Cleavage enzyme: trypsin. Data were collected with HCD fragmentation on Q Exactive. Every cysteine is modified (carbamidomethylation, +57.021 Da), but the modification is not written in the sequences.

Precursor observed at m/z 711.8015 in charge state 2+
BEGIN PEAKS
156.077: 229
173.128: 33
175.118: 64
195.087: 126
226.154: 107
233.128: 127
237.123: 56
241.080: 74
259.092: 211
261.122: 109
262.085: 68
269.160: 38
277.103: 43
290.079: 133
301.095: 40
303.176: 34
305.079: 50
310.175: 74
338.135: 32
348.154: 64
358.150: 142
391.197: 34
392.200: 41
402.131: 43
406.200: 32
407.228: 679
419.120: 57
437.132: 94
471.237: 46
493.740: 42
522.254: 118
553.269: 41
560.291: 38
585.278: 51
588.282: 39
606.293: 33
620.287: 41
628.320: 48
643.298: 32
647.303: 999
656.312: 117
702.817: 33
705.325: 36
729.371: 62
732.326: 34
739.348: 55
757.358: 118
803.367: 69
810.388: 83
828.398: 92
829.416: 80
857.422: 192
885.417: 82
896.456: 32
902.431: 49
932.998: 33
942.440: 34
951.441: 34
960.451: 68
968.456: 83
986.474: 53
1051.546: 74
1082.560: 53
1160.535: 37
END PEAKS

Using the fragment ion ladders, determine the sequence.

The precursor has m/z 711.8015 and charge 2+, which gives a neutral mass of 1421.588 Da.

b ions read from the N-terminal end; the starting point is a proton (1.007):
b2 195.087: +194.080 = maybe G + H; order not shown
b3 358.150: +163.063 = Y
b4 471.237: +113.087 = L/I
b5 585.278: +114.041 = N
b6 656.312: +71.034 = A
b7 757.358: +101.046 = T
b8 828.398: +71.040 = A
b9 885.417: +57.019 = G
b10 986.474: +101.057 = T
Interval from the last b ion to the full peptide (MH+ less H2O): 418.11 = a gap (residues unknown)

These singly charged ions give only part of the sequence: [gap 194.080]YLNATAGT[gap 418.11]. Read L as L or I.

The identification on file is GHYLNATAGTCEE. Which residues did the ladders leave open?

- GH: calculated 194.080, observed 194.080
- C(+57.02)EE: calculated 418.116, observed 418.11
The peptide's calculated mass is 1421.588 Da.

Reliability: confident
Fragment assignments:
- b2, 195.087
- y2-18, 259.092
- y2, 277.103
- b3, 358.150
- internal YLN, 391.197
- y3-18, 419.120
- y3, 437.132
- b4, 471.237
- b10(2+), 493.740
- b5, 585.278
- a6, 628.320
- b6, 656.312
- a7, 729.371
- b7-18, 739.348
- b7, 757.358
- b8-18, 810.388
- b8, 828.398
- a9, 857.422
- b9, 885.417
- b10-18, 968.456
- b10, 986.474